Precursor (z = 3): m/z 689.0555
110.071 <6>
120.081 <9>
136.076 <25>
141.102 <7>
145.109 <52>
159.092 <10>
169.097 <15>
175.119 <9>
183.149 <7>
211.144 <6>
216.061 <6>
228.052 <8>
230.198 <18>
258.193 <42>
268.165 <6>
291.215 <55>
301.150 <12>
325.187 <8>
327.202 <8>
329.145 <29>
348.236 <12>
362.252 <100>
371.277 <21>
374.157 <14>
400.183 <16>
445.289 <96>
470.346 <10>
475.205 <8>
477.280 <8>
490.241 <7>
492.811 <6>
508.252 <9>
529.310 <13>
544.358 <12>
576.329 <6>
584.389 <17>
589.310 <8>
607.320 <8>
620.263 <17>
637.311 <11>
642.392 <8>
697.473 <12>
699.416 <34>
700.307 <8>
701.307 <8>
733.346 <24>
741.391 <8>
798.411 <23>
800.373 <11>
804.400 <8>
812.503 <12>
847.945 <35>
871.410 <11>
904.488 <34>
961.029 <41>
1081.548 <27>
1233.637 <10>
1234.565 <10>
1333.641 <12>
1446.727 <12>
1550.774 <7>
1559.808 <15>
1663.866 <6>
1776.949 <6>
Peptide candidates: {"(+144.10)-LIVNLMRPLAYC(+57.02)DAK(+144.10)": 0.99}
Modifications: an iTRAQ 4-plex tag on the N-terminus, carbamidomethylation on C12 and an iTRAQ 4-plex tag on K15 | Matched intensity: 49% | Neutral mass: 2064.145 Da | Stretches of unproven order: M6-R7, P8-L9
Ion assignments: y1 = 291.215; y2 = 362.252; y3 = 477.280; y4 = 637.311; y5 = 800.373; y6 = 871.410; y8 = 1081.548; y11++ = 741.391; y12++ = 798.411; y13++ = 847.945; y14++ = 904.488; b1 = 258.193; b2 = 371.277; b3 = 470.346; b4 = 584.389; b5 = 697.473; b7++ = 492.811; a1 = 230.198; PL-CO internal = 183.149; PL internal = 211.144; IVN internal = 327.202; Y immonium = 136.076; whole tag = 145.109

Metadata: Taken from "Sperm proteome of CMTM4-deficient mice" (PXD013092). Origin (species): Mus musculus. Experimental condition: material: sperm; itraq mix: Cmtm4 knockout and wild type. Enzymatic digestion was performed using trypsin. The peptides were measured on Q Exactive.